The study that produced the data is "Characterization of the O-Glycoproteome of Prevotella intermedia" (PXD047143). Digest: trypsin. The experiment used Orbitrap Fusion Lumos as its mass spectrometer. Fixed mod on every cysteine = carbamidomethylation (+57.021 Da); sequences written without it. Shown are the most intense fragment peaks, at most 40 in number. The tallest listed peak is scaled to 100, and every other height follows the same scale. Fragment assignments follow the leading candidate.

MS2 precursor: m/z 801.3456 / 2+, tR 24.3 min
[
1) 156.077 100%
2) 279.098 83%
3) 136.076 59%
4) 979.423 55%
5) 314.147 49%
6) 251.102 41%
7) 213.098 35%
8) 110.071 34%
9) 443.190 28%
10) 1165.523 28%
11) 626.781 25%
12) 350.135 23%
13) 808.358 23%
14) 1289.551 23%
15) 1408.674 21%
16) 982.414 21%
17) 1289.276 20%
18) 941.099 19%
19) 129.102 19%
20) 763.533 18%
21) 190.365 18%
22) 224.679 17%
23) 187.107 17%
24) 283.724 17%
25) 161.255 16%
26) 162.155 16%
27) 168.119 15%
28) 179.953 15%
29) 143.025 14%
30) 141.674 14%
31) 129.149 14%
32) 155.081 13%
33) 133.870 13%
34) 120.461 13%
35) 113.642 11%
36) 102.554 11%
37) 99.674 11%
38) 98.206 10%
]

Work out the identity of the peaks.
156.077 y1 +H | 213.098 y2 +G | 314.147 y3 +T | 443.190 y4 +E | 808.358 y7 +HDI | 979.423 y9 +GN | 1165.523 y11 +SV | 626.781 y12 2+ +S | 279.098 b2 +YD | 350.135 b3 +A | 251.102 a2 | 187.107 SV internal | 110.071 imm. H | 136.076 imm. Y

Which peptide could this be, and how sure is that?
{"YDASSVGNHDIETGH": "secure"}

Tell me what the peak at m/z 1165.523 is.
It is y11 at m/z 1165.523: the last 11 residues (SVGNHDIETGH), charge 1+.

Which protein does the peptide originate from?
Bifunctional metallophosphatase/5'-nucleotidase (CTM59_00095, A0A2M8TKX8), residues 111 to 125; number of other genes with the same peptide: 13.

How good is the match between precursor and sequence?
Since the calculated m/z is 801.3450, the error works out to +0.8 ppm.

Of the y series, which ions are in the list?
y1, y2, y3, y4, y7, y9, y11 and y12.